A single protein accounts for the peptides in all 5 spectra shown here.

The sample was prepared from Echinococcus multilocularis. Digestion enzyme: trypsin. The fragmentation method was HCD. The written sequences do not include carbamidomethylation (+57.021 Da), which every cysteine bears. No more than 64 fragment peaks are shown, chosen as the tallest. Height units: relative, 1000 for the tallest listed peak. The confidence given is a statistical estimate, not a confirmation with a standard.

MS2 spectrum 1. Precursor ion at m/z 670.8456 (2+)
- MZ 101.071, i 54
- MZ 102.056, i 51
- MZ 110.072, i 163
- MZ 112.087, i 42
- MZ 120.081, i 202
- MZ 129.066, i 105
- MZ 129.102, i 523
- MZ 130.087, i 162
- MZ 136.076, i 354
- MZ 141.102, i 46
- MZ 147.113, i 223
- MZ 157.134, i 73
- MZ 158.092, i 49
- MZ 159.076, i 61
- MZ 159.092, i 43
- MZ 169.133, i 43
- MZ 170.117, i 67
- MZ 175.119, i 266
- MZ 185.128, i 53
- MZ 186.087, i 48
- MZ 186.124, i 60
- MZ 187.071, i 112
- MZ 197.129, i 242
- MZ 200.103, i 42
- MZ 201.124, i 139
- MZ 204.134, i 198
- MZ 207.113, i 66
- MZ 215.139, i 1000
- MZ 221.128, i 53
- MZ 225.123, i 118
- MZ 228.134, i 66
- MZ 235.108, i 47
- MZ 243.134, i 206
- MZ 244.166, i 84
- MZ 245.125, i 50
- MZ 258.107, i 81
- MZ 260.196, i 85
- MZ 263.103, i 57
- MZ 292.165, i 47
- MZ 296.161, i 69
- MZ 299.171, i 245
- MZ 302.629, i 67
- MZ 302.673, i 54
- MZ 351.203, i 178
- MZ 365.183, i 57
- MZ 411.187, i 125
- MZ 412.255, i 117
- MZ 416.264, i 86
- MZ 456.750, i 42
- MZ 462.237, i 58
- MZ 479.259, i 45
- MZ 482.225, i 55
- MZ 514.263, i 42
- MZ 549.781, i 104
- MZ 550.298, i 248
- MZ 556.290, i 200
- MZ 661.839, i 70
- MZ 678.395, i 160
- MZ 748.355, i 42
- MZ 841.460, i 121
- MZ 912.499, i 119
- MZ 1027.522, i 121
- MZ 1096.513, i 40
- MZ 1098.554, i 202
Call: EIADAYKAQFGK
Estimated confidence: almost certain, 99%
Fragment ions: a_2 215.139; y_1-H2O 129.102; Y immonium 136.076; y_5 550.298; y_1 147.113; b_2 243.134; y_10 1098.554; F immonium 120.081; y_2 204.134; y_3 351.203; y_1-NH3 130.087; y_6 678.395; b_4-H2O 411.187; y_9 1027.522; y_7 841.460; y_8 912.499; b_2-H2O 225.123; int AD 187.071; y_10++ 549.781; int ADA 258.107; int IA-CO 157.134; p-H2O++ 661.839; b_3-H2O 296.161; int AY-CO 207.113; int AD-CO 159.076; y_2-H2O 186.124; y_4-NH3 462.237; b_5-H2O 482.225; Q immonium 101.071; int IA 185.128; a_1 102.056; int YK 292.165; int AY 235.108; y_4 479.259; y_8++ 456.750; y_9++ 514.263; int AQ 200.103

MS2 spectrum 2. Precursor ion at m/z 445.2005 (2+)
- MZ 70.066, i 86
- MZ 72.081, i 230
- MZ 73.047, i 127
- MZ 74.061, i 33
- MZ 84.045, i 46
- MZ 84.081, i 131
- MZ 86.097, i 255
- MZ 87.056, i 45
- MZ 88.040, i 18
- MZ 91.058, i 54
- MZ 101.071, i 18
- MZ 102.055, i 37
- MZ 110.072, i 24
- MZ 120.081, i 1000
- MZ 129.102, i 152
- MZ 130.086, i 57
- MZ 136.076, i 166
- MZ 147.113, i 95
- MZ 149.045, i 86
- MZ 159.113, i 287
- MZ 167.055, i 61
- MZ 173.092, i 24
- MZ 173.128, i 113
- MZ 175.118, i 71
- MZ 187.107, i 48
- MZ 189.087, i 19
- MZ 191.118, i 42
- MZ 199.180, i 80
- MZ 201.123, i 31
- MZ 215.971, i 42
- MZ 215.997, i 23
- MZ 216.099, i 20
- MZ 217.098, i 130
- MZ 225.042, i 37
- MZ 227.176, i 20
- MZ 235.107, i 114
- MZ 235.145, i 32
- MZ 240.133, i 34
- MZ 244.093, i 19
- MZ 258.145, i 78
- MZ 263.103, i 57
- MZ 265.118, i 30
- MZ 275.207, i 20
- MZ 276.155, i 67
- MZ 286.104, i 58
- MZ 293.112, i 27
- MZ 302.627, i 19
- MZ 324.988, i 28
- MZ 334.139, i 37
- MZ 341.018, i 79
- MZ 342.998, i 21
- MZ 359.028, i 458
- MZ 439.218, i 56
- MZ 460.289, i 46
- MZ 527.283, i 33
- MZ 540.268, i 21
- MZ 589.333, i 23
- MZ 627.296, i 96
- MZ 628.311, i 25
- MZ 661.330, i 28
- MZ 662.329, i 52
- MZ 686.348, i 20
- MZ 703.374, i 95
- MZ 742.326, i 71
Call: FDSTYEK
Estimated confidence: almost certain, 99%
Fragment ions: F immonium 120.081; Y immonium 136.076; y_1-H2O 129.102; K-NH3 immonium 84.081; a_2 235.107; y_5 627.296; y_1 147.113; y_2-H2O 258.145; y_6 742.326; y_2 276.155; b_2 263.103; y_1-NH3 130.086; y_3 439.218; E-H2O immonium 84.045; E immonium 102.055; T immonium 74.061; y_4 540.268; D immonium 88.040

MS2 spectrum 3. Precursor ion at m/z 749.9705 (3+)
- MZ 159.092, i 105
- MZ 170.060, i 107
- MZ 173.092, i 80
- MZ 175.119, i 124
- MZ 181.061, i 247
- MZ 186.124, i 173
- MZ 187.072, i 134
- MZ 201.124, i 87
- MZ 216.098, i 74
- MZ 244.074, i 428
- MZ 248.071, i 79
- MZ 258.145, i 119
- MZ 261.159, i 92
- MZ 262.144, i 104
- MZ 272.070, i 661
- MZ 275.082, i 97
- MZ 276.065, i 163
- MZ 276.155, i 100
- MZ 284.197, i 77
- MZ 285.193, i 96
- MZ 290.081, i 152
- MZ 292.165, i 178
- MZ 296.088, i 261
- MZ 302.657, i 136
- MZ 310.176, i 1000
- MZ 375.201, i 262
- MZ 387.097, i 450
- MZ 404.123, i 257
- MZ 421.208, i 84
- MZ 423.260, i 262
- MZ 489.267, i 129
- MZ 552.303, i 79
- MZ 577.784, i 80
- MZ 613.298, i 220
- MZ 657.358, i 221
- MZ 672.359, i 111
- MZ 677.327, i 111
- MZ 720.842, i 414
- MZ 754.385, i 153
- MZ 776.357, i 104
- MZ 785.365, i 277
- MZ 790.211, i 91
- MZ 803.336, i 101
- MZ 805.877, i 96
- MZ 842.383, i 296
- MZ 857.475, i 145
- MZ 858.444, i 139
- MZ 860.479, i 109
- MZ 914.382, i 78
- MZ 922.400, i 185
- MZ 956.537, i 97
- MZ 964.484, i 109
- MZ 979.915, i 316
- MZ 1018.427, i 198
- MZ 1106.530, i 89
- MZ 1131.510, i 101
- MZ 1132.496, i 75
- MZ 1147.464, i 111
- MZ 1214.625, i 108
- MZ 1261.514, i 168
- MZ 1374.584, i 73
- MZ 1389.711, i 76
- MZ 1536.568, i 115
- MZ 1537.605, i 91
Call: ECDCNESQAREDAMEIYK
Estimated confidence: almost certain, 99%
Fragment ions: y_2 310.176; b_2-H2O 272.070; b_3-H2O 387.097; y_12++ 720.842; y_16++ 979.915; y_14++ 842.383; y_13++ 785.365; y_3 423.260; int CNE 404.123; y_10++ 613.298; y_15++ 922.400; y_2-H2O 292.165; int CD 276.065; y_6 754.385; b_2 290.081; int DA 187.072; y_11++ 677.327; y_13-H2O++ 776.357; int CN 275.082; b_6-H2O 790.211; y_9++ 577.784; int CD-CO 248.071; y_4 552.303; int SQ 216.098

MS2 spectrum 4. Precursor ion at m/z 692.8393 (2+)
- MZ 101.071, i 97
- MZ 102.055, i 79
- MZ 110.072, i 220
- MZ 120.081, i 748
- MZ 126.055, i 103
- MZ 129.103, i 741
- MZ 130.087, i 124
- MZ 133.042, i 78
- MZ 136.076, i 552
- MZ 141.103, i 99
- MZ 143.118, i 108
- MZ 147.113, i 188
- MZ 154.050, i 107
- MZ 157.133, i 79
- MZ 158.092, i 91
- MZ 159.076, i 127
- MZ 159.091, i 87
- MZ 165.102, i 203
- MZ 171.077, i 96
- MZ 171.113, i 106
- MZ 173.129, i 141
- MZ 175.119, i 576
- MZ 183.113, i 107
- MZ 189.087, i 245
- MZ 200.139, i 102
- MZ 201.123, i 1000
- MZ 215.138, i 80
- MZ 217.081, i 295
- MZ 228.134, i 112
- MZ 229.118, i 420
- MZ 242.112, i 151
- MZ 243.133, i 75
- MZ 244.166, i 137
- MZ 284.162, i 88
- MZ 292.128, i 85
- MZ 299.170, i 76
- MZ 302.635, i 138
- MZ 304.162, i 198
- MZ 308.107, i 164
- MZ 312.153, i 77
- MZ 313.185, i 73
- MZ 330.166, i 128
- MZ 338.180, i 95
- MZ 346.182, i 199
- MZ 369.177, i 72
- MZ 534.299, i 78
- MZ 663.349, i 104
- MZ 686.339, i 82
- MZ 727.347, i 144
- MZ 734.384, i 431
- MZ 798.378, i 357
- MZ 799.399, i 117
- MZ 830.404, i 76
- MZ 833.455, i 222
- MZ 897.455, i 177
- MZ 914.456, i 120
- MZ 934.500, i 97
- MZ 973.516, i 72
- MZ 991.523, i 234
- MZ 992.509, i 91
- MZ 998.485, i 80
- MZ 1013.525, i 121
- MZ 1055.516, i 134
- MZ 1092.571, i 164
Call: DLTGTVAEM(ox)LYR
Estimated confidence: highly likely, 90%
Fragment ions: a_2 201.123; y_1 175.119; Y immonium 136.076; y_6-CH4SO 734.384; b_2 229.118; y_6 798.378; y_9-CH4SO 991.523; y_7-CH4SO 833.455; y_7 897.455; y_10-CH4SO 1092.571; y_5 727.347; y_9 1055.516; b_3 330.166; y_5-CH4SO 663.349; y_8-CH4SO 934.500; y_2 338.180; y_1-NH3 158.092; y_8 998.485; E immonium 102.055; b_3-H2O 312.153; b_4-H2O 369.177

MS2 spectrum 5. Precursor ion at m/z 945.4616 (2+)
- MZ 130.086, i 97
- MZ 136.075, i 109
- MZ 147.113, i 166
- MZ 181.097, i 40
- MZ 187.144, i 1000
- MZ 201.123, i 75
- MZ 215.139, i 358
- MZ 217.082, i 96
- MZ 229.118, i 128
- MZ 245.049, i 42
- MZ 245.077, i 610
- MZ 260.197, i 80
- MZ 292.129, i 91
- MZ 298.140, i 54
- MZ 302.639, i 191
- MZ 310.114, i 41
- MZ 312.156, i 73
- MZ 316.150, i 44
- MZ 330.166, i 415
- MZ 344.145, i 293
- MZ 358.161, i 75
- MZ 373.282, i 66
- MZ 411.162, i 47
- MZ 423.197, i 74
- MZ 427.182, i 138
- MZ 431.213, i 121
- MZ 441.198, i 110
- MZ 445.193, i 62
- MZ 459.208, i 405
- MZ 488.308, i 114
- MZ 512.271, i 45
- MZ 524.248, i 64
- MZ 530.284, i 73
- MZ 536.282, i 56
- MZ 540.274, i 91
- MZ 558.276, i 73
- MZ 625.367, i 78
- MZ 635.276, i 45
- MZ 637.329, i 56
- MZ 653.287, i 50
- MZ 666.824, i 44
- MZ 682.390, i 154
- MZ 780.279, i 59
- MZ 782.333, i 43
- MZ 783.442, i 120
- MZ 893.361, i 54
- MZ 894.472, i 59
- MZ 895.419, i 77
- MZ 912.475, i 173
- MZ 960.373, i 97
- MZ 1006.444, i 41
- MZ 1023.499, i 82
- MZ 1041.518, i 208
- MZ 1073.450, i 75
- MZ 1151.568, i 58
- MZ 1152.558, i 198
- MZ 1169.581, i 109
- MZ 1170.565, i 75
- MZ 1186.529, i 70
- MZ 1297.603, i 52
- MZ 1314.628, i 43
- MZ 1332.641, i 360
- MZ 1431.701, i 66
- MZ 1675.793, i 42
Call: TIDEVYQEETGHDLIK
Estimated confidence: almost certain, 99%
Fragment ions: a_2 187.144; int DE 245.077; b_3 330.166; b_4 459.208; y_11 1332.641; b_2 215.139; int DEV 344.145; y_9 1041.518; y_10-NH3 1152.558; y_8 912.475; y_1 147.113; y_6 682.390; int ID 229.118; a_4 431.213; y_7 783.442; y_4 488.308; b_4-H2O 441.198; y_10 1169.581; Y immonium 136.075; y_1-NH3 130.086; int DE-CO 217.082; int YQ 292.129; y_9-H2O 1023.499; y_2 260.197; y_5 625.367; int ID-CO 201.123; int IDE 358.161; int GHDL 423.197; b_5 558.276; b_3-H2O 312.156; a_5 530.284; y_3 373.282; y_12 1431.701; y_8-H2O 894.472; y_10-H2O 1151.568; int TGHD 411.162; y_11++ 666.824; y_11-H2O 1314.628; y_14 1675.793; int GHD 310.114

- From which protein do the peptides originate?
  Annexin (EmuJ_000243600, A0A087W1V1).

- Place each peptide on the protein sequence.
  EIADAYKAQFGK (47-58), ECDCNESQAREDAMEIYK (157-174), TIDEVYQEETGHDLIK (201-216), DLTGTVAEMLYR (239-250), FDSTYEK (281-287).

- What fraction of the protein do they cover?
  65 of 310 residues; coverage 21%.